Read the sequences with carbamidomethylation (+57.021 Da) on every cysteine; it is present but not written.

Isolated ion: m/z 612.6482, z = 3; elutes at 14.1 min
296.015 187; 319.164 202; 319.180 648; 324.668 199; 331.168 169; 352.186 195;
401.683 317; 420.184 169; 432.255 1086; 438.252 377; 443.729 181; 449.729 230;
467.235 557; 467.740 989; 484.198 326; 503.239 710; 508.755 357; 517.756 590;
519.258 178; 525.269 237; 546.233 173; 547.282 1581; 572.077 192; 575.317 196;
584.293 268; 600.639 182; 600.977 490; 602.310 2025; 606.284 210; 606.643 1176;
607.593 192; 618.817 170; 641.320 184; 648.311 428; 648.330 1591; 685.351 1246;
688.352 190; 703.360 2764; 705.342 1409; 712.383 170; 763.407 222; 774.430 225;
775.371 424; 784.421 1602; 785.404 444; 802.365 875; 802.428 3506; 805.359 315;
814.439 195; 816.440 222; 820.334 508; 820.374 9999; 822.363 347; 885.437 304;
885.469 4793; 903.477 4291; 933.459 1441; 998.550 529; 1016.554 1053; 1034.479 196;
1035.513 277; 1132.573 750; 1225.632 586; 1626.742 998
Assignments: 324.668 y6++, 352.186 b7++, 401.683 y8-H2O++, 432.255 y4, 443.729 b9-NH3++, 467.235 y9++, 503.239 b5, 508.755 y10-H2O++, 517.756 y10++, 547.282 y5, 584.293 b6-H2O, 602.310 b6, 606.643 precursor-H2O+++, 648.330 y6, 685.351 b7-H2O, 703.360 b7, 705.342 y7, 774.430 a8, 784.421 b8-H2O, 785.404 b8-NH3, 802.365 y8-H2O, 802.428 b8, 820.374 y8, 885.469 b9-H2O, 903.477 b9, 933.459 y9, 998.550 b10-H2O, 1016.554 b10
Leading candidate: KGTESVTVTLN[Deamidated]GTDISGR (confidence 0.99)
Modified residues: deamidation on N11
Elemental formula: C75H130N22O31
Precursor mass error: -2.4 ppm
Bonds covered: 10 of 17
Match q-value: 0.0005
Source protein: Outer membrane autotransporter barrel domain protein (Amuc_0687, B2UPY9)
Residues the ladder does not order: K1-S5, I15-R18

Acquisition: The sample comes from Akkermansia muciniphila ATCC BAA-835. Digestion protease: trypsin. The mass spectrometer used for acquisition was timsTOF Pro.